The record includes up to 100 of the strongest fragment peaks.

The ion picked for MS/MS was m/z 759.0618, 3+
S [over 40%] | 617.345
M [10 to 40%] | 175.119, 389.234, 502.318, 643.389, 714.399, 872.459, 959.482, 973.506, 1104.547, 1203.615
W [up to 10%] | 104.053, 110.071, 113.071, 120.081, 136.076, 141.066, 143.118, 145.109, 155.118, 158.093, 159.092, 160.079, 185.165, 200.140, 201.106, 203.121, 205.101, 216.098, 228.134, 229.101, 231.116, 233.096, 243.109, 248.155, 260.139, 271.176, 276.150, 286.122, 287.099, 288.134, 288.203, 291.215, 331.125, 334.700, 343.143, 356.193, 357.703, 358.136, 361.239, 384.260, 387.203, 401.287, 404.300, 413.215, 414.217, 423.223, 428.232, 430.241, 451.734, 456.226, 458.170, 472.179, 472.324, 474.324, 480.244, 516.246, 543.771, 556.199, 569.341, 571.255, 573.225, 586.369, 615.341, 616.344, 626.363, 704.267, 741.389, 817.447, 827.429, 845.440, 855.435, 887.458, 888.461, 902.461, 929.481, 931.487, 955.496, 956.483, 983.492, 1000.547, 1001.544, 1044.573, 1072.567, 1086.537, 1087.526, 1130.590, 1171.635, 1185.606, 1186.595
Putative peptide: [+144.1021]-MLLDPMGGIVMTNDGNAILR
Match confidence: 99%
Monoisotopic mass: 2274.1656 Da
Share of listed intensity explained: 83%
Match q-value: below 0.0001
From protein: T-complex protein 1 subunit gamma (Cct3, P80318)
Location: 49-68
Taxon: Mus musculus
Labelled peaks: 104.053 = M immonium; 145.109 = whole tag; 158.093 = y1-NH3; 175.119 = y1; 201.106 = int PM-CO; 203.121 = int VM-CO; 205.101 = int MT-CO; 216.098 = int TN; 228.134 = int GGI; 229.101 = int PM; 231.116 = int VM; 233.096 = int MT; 243.109 = int GNA; 248.155 = a1; 271.176 = y2-NH3; 276.150 = b1; 286.122 = int PMG; 287.099 = int NDG; 288.203 = y2; 331.125 = int TND; 343.143 = int PMGG; 356.193 = int GNAI; 358.136 = int DGNA; 361.239 = a2; 384.260 = y3-NH3; 389.234 = b2; 401.287 = y3; 456.226 = int PMGGI; 472.324 = y4; 474.324 = a3; 502.318 = b3; 543.771 = y10-H2O^2+; 569.341 = y5-NH3; 586.369 = y5; 617.345 = b4; 626.363 = y6-NH3; 643.389 = y6; 714.399 = b5; 741.389 = y7-NH3; 817.447 = a6; 827.429 = b6-H2O; 845.440 = b6; 855.435 = y8-NH3; 872.459 = y8; 902.461 = b7; 931.487 = a8; 955.496 = y9-H2O; 956.483 = y9-NH3; 959.482 = b8; 973.506 = y9; 1044.573 = a9; 1072.567 = b9; 1086.537 = y10-H2O; 1087.526 = y10-NH3; 1104.547 = y10; 1171.635 = b10; 1185.606 = y11-H2O; 1186.595 = y11-NH3; 1203.615 = y11

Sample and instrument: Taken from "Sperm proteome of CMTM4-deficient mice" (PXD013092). Source organism: Mus musculus. Sample conditions: material: sperm; itraq mix: Cmtm4 knockout and wild type. Proteins were digested with trypsin. The spectra were recorded on Q Exactive.